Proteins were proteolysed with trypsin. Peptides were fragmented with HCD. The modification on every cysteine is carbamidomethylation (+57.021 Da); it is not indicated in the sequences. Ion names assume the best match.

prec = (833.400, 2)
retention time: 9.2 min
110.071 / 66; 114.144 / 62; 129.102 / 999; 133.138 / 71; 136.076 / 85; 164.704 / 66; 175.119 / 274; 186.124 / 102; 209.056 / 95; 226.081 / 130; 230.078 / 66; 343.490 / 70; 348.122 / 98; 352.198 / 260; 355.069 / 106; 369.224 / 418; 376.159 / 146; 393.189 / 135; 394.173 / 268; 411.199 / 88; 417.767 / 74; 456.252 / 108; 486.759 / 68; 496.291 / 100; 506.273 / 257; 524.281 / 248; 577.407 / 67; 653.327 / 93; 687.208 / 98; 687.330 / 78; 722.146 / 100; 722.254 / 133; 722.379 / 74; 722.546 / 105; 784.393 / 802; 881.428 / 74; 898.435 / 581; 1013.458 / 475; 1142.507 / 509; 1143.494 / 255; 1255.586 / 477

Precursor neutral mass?
It comes to 1664.785 Da, via (m/z − 1.00728) × 2.

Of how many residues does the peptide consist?
Number of residues: 16.

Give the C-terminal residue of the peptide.
Arginine (R)

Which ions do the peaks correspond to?
175.119 = y1+, 186.124 = int GK, 209.056 = b2-NH3+, 226.081 = b2+, 230.078 = int DN, 352.198 = y3-NH3+, 369.224 = y3+, 393.189 = b4-H2O+, 394.173 = b4-NH3+, 411.199 = b4+, 456.252 = y4+, 506.273 = b5-H2O+, 524.281 = b5+, 653.327 = b6+, 687.330 = y7+, 784.393 = y8+, 898.435 = y9+, 1013.458 = y10+, 1142.507 = y11+, 1255.586 = y12+

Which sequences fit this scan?
#1 [Gln->pyro-Glu]-QNGKLEDNPSSGSPPR [99%]

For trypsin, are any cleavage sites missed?
Count: 1. Location: after K4.